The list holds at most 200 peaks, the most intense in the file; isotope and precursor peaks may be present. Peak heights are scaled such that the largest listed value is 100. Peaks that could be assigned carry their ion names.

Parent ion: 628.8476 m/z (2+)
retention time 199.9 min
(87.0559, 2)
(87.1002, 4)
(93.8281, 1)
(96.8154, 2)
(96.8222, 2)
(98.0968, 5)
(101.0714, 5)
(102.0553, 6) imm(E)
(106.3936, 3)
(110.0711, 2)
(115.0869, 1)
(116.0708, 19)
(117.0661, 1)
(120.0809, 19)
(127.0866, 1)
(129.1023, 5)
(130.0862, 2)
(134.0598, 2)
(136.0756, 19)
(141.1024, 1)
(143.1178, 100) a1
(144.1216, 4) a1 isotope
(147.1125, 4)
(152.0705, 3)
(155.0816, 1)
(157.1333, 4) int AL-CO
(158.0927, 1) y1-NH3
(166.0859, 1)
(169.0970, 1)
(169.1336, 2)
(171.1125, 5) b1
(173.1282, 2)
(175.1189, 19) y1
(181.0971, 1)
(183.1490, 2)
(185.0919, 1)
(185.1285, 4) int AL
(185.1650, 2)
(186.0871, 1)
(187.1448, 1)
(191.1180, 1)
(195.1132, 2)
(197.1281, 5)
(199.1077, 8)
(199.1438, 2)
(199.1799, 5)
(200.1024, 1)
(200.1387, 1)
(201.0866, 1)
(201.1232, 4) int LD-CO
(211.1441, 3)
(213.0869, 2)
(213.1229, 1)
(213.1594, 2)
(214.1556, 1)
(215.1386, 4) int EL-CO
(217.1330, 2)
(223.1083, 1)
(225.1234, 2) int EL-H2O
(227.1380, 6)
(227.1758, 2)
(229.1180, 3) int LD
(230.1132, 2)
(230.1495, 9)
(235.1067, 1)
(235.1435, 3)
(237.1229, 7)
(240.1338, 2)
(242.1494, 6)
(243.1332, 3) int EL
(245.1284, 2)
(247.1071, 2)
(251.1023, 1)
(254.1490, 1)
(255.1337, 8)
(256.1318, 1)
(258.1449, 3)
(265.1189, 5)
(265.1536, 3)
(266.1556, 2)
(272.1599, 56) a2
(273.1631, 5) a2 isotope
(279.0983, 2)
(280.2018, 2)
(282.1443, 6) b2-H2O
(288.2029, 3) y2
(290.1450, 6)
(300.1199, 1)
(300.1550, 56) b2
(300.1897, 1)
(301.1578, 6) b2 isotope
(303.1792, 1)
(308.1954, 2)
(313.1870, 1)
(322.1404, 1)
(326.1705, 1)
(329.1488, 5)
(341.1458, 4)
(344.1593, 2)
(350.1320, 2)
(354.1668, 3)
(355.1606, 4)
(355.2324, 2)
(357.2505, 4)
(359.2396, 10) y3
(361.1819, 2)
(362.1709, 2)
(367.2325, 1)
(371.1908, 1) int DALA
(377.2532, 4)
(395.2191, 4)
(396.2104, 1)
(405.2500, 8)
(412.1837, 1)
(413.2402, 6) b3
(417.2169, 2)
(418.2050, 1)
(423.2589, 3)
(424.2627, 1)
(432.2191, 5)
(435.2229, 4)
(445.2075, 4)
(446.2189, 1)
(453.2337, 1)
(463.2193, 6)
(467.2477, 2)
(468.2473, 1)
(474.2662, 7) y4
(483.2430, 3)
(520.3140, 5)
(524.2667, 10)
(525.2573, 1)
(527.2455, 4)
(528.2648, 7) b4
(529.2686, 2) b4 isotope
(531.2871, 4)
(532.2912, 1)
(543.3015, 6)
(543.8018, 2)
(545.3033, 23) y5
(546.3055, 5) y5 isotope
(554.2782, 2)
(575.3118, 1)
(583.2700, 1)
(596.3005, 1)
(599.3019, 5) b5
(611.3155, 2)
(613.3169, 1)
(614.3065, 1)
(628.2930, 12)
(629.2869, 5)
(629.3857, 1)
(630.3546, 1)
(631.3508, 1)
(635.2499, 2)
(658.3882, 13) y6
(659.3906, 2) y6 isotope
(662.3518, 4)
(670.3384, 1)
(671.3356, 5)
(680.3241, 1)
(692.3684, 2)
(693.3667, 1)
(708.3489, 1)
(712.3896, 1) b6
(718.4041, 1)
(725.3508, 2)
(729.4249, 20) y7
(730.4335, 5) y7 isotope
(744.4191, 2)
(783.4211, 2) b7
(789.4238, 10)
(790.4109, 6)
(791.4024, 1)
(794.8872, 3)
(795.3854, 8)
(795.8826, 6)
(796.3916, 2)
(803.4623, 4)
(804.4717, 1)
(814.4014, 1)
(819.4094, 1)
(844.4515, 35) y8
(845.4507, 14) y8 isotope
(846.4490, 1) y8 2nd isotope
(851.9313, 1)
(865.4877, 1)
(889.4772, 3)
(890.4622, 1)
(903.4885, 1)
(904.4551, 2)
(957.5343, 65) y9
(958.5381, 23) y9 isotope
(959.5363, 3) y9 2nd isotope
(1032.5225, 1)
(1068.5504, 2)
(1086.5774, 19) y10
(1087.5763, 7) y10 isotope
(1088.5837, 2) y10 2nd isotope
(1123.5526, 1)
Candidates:
#1 [Carbamidomethyl]-LELDALADALR [0.80]
Observed mass: 1255.681 Da

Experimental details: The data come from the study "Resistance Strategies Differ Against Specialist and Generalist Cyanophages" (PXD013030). The sample: organism: Synechococcus; treatment: uninfected. The sample was digested using trypsin. Peptides were fragmented with HCD and the spectra were recorded on Q Exactive.